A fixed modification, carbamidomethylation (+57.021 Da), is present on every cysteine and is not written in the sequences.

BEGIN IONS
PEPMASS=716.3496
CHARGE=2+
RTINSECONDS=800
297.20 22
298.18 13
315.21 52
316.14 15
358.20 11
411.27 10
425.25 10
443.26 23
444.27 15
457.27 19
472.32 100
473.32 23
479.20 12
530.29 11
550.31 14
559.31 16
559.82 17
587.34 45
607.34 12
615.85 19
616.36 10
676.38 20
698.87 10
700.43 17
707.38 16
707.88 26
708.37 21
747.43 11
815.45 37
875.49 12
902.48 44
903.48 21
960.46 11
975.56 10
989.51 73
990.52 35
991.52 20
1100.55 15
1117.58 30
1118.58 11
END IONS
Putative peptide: NSLQSSDIDPDLK, probability 99%
Chemical formula: C59H98N16O25; Calculated mass: 1430.6889 Da; Intensity explained: 71%; Backbone bonds with an ion: 8 of 12; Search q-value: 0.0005; Source protein: V-type proton ATPase subunit d (VMA6, P32366); Protein positions: 226-238; Protein's organism: Saccharomyces cerevisiae; Precursor neutral mass: 1430.685 Da; Residues the ladder does not order: N1-S2, P10-K13
Fragment assignments: 297.20 (b3-H2O); 315.21 (b3); 358.20 (y3-NH3); 425.25 (b4-H2O); 443.26 (b4); 472.32 (y4); 473.32 (y4 iso1); 530.29 (b5); 559.31 (y10^2); 587.34 (y5); 615.85 (y11^2); 700.43 (y6); 707.38 (precursor-H2O^2); 815.45 (y7); 902.48 (y8); 903.48 (y8 iso1); 960.46 (b9); 989.51 (y9); 990.52 (y9 iso1); 1100.55 (y10-NH3); 1117.58 (y10); 1118.58 (y10 iso1)

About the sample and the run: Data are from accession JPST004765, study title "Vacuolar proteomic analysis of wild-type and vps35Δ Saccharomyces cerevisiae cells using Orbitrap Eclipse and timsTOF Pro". organism=Saccharomyces cerevisiae. Sample conditions: strain: BY4741; material: isolated vacuoles; genotype: vps35 deletion; time: stationary phase. The protease used was trypsin. Low-resolution MS/MS; allow 0.5 m/z on fragment masses.